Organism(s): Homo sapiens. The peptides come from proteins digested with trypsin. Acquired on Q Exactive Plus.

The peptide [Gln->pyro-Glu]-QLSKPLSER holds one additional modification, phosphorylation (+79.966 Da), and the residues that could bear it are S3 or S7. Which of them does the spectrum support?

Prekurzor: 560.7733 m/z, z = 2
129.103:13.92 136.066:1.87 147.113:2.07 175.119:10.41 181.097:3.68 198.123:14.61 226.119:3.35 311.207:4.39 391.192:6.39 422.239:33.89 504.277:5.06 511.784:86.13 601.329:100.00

Agreement with y3 at 391.192, y4 at 504.277 and y5 at 601.329 is found for S3 but not for S7. The modification lies on S3, hence [Gln->pyro-Glu]-QLS[Phospho]KPLSER.

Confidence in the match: 99%
Fragment matches: [(175.119, "y1"), (391.192, "y3"), (422.239, "b4-H3PO4"), (504.277, "y4"), (511.784, "p-H3PO4++"), (601.329, "y5")]